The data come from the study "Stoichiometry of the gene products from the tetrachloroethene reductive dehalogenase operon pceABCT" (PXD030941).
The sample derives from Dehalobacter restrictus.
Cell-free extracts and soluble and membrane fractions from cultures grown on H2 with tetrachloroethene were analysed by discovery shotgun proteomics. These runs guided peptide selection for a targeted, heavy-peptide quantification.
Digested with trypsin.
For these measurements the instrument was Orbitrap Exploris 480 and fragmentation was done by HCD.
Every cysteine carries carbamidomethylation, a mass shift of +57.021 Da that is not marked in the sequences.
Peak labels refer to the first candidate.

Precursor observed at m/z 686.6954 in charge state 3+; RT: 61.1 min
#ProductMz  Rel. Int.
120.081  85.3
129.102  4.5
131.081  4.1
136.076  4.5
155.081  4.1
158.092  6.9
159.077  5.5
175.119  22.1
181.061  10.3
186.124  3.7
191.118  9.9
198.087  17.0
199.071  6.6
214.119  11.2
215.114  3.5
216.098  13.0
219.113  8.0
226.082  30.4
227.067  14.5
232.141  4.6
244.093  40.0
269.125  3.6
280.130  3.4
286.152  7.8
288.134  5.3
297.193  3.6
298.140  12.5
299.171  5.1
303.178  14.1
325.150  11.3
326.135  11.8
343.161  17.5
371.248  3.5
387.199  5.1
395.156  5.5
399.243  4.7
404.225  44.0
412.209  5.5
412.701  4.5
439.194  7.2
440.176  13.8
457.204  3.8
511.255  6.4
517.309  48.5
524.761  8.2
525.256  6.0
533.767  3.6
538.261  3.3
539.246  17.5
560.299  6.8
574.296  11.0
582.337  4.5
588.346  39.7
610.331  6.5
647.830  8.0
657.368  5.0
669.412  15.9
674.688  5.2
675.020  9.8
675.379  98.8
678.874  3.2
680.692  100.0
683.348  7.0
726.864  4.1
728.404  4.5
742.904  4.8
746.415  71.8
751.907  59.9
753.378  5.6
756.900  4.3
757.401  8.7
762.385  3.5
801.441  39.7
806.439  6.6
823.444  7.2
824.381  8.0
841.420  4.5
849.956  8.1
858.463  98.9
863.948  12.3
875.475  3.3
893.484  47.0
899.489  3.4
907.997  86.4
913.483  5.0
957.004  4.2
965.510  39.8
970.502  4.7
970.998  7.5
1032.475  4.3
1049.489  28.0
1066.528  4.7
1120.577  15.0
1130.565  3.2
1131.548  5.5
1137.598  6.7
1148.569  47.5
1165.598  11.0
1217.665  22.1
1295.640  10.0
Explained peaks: {"prec-H2O³⁺": 680.692, "y17²⁺": 858.463, "y7": 675.379, "y18²⁺": 907.997, "F immonium": 120.081, "y8": 746.415, "y15²⁺": 751.907, "y5": 517.309, "b11-NH3": 1148.569, "y9": 893.484, "y4": 404.225, "b2": 244.093, "y19²⁺": 965.510, "y16²⁺": 801.441, "y6": 588.346, "b2-H2O": 226.082, "y13": 1217.665, "y1": 175.119, "b3": 343.161, "b5-NH3": 539.246, "b2-NH3": 227.067, "y3": 303.178, "b4-NH3": 440.176, "a2": 216.098, "b3-NH3": 326.135, "b3-H2O": 325.150, "internal VN": 214.119, "b11-H2O²⁺": 574.296, "b11": 1165.598, "b12-NH3": 1295.640, "internal FA-CO": 191.118, "b10-H2O²⁺": 524.761, "y17-NH3²⁺": 849.956, "internal FA": 219.113, "b12-H2O²⁺": 647.830, "y3-NH3": 286.152, "b4-H2O": 439.194, "b13-H2O²⁺": 683.348, "y1-NH3": 158.092, "a11": 1137.598, "b10-NH3²⁺": 525.256, "b7-H2O²⁺": 412.209, "internal AS": 159.077, "y4-NH3": 387.199, "y7-H2O": 657.368, "y15-H2O²⁺": 742.904, "b10": 1066.528, "y2": 232.141, "b7": 841.420, "y8-H2O": 728.404, "b7-NH3²⁺": 412.701, "y19-NH3²⁺": 957.004, "b14-H2O²⁺": 726.864, "internal AS-CO": 131.081, "b4": 457.204, "internal VN-CO": 186.124, "b10²⁺": 533.767, "y2-NH3": 215.114, "b15-H2O²⁺": 762.385, "y18-NH3²⁺": 899.489, "b5-H2O": 538.261, "y9-H2O": 875.475, "y14-NH3²⁺": 678.874}
First choice: QDVNVERPAGVFASALTAGR [high, 99%]
Modified residues: none
Theoretical neutral mass: 2057.0654 Da
Mass error: -0.5 ppm
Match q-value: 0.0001
Protein: Indole-3-glycerol phosphate synthase (trpC, A0A857DIX1)
Position in protein: 45-64